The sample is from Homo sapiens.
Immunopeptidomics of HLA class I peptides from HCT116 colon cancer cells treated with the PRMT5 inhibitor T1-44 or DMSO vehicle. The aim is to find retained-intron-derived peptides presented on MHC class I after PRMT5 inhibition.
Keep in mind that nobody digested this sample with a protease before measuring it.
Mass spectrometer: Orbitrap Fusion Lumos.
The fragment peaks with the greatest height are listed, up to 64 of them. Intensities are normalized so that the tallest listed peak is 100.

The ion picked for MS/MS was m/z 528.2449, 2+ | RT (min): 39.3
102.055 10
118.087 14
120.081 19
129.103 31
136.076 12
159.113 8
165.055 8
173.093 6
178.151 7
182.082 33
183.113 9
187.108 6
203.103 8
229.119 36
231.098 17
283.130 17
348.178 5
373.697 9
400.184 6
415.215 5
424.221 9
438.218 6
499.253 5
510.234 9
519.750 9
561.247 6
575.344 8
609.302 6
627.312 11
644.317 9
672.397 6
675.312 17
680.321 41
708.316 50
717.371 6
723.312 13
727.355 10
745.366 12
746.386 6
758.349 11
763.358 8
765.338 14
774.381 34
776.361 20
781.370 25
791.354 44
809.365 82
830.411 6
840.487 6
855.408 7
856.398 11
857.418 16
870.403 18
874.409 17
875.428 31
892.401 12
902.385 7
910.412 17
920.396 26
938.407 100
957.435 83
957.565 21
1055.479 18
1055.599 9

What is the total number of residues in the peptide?
It contains 9 residues.

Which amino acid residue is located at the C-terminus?
V, that is, valine.

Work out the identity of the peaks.
118.087  y1
348.178  y3
855.408  y7
561.247  b5
708.316  b6
809.365  b7
938.407  b8
229.119  y2-H2O
644.317  b6-CH4SO
745.366  b7-CH4SO
791.354  b7-H2O
874.409  b8-CH4SO
920.396  b8-H2O
173.093  a2
680.321  a6
781.370  a7
910.412  a8
1055.479  parent
102.055  E immonium
120.081  F immonium

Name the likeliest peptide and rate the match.
AERM(+15.99)GFTEV
Probability: 0.99

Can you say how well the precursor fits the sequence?
Error -0.1 ppm vs. calculated m/z 528.2449.

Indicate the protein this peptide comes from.
Double-stranded RNA-specific adenosine deaminase (ADAR, P55265), residues 799 to 807.

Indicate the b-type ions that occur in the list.
b5, b6, b7 and b8.